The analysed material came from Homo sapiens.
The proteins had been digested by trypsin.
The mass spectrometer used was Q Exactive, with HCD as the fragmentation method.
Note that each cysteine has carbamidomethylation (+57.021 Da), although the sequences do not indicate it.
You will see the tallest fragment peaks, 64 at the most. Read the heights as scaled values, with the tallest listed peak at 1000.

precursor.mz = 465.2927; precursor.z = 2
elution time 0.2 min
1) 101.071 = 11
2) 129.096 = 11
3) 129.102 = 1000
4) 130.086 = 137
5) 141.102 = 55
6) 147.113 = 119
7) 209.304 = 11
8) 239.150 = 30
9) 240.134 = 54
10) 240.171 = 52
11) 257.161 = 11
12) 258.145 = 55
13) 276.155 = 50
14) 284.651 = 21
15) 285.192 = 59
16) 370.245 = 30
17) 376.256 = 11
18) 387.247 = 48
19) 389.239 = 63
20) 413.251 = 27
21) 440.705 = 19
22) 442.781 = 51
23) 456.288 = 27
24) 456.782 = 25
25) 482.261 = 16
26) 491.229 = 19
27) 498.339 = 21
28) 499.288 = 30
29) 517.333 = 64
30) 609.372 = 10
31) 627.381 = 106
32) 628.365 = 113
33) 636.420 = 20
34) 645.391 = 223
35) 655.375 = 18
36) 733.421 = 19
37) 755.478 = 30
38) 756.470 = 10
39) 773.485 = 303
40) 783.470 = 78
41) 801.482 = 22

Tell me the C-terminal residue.
K, that is, lysine.

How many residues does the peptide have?
It has 8 residues.

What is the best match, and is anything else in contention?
{"KGNKLLEK": 0.85, "KGNLKLEK": 0.10}
These differ by one swap of neighbours.

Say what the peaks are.
147.113 (y1), 276.155 (y2), 389.239 (y3), 801.482 (y7), 783.470 (b7), 129.102 (y1-H2O), 130.086 (y1-NH3), 258.145 (y2-H2O), 636.420 (b6-H2O), 755.478 (a7), 456.288 (precursor-H2O²⁺), 456.782 (precursor-NH3²⁺)

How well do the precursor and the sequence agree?
Theoretical m/z 465.2926; mass error +0.3 ppm.

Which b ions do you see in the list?
b7.

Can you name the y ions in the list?
y1, y2, y3 and y7.

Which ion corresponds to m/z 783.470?
Ion: b7. m/z: 783.470. Corresponds to the first 7 residues (KGNKLLE), charge 1+.